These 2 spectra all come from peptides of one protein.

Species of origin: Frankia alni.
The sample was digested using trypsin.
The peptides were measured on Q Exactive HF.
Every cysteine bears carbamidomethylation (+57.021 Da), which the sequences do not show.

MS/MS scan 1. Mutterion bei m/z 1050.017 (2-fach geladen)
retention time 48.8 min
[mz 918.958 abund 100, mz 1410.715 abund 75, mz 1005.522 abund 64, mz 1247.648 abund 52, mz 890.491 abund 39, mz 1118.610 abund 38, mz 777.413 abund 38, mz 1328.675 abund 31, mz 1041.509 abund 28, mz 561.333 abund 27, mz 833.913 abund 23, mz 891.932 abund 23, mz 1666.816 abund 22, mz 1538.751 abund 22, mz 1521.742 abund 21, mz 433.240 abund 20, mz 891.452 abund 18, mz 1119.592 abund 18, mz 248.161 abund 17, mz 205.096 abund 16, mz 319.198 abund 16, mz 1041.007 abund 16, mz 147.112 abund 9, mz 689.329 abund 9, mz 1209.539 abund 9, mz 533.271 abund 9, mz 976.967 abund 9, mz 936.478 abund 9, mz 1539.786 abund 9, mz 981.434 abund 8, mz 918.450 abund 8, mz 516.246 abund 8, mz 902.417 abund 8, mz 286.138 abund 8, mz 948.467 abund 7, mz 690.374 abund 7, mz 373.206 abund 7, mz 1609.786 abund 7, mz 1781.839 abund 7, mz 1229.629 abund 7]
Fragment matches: {"y1": 147.112, "b2": 205.096, "y2": 248.161, "int. GLD": 286.138, "y3": 319.198, "y4": 433.240, "y5": 561.333, "b7": 689.329, "y6": 690.374, "y7": 777.413, "b15 2+": 833.913, "y8": 890.491, "b18 2+": 976.967, "b9": 981.434, "y9": 1005.522, "parent-H2O 2+": 1041.007, "parent-NH3 2+": 1041.509, "y10": 1118.610, "b11": 1209.539, "y11-H2O": 1229.629, "y11": 1247.648, "y12": 1410.715, "y13-NH3": 1521.742, "y13": 1538.751, "y14": 1609.786, "b15": 1666.816, "y16": 1781.839}
Match: FGLDGAQYEIDLSEKNATK
Estimated confidence: secure
Other candidates: -

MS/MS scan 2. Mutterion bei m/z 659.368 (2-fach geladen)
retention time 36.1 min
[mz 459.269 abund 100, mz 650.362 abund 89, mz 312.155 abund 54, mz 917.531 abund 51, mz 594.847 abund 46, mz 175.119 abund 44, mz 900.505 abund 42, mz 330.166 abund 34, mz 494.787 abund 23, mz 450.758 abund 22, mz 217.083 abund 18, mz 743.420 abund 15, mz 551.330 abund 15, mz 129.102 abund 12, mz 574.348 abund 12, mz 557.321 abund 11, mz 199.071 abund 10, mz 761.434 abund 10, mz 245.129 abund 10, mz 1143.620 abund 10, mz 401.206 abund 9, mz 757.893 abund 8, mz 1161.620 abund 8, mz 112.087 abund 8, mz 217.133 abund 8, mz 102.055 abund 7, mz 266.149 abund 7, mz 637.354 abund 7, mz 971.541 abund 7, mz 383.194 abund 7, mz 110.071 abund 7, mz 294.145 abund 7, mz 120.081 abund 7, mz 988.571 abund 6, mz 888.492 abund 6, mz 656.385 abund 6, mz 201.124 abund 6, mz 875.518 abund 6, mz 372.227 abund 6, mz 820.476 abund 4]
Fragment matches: {"a1": 102.055, "immonium R-NH3": 112.087, "immonium F": 120.081, "y1": 175.119, "b2-H2O": 199.071, "int. SL": 201.124, "b2": 217.083, "int. PF-CO": 217.133, "int. PF": 245.129, "b3-H2O": 312.155, "b3": 330.166, "b4-H2O": 383.194, "b4": 401.206, "y8-NH3 2+": 450.758, "y8 2+": 459.269, "y9 2+": 494.787, "y10 2+": 551.330, "y5-NH3": 557.321, "y5": 574.348, "y11 2+": 594.847, "parent-H2O 2+": 650.362, "y6-NH3": 656.385, "y7": 820.476, "y8-NH3": 900.505, "y8": 917.531, "y9-NH3": 971.541, "y9": 988.571, "b11": 1143.620}
Match: ESLAPFVTAARR
Estimated confidence: secure
Other candidates: -

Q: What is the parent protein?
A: Lysyl tRNA synthetase-like protein (FRAAL5690, Q0RDZ4).

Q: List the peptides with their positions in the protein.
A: FGLDGAQYEIDLSEKNATK (24-42), ESLAPFVTAARR (45-56).

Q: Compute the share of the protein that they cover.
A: Together they cover 31 out of 113 residues (27%).